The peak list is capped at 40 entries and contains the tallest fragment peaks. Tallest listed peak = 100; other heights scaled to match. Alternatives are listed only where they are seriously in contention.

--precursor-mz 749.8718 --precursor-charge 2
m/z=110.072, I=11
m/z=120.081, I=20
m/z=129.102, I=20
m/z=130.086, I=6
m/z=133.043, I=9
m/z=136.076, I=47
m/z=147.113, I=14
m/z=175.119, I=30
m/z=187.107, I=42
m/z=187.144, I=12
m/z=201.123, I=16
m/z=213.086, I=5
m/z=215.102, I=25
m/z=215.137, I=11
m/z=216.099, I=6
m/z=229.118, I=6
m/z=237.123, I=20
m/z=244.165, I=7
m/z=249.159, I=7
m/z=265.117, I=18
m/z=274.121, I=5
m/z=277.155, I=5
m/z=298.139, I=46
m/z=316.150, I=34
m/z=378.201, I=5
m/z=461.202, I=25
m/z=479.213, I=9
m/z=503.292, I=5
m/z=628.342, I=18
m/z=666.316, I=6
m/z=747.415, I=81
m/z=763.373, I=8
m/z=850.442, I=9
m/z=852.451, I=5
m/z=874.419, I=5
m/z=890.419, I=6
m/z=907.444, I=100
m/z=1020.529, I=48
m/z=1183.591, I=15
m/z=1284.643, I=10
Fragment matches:
m/z 175.12: y1
m/z 503.29: y5
m/z 747.42: y7
m/z 907.44: y8
m/z 1020.53: y9
m/z 1183.59: y10
m/z 1284.64: y11
m/z 215.10: b2
m/z 316.15: b3
m/z 479.21: b4
m/z 890.42: y8-NH3
m/z 298.14: b3-H2O
m/z 461.20: b4-H2O
m/z 187.11: a2
m/z 201.12: int VT
m/z 237.12: int TY-CO
m/z 249.16: int YI-CO
m/z 265.12: int TY
m/z 274.12: int IC[+57.0215]
m/z 277.16: int YI
m/z 378.20: int TYI
m/z 120.08: imm F
m/z 133.04: imm C(cam)
m/z 136.08: imm Y
Best hit: DVTYIC[+57.0215]PFTGAVR
Estimated confidence: 99%
Modifications: carbamidomethylation on C6; Calculated mass: 1497.7286 Da; Precursor mass error: +0.3 ppm; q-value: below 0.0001; Species: Mus musculus; Order taken from the database: D1-V2, P7-F8, T9-V12

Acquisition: The sample is from Mus musculus. Experimental condition: material: whole brain lysate immunoprecipitate; treatment: anti-Gαo IP, GDP; dose: 100 µM nucleotide; extract: gel plug in-gel tryptic digest. The peptides come from proteins digested with trypsin. Instrument and fragmentation method: Q Exactive Plus, HCD.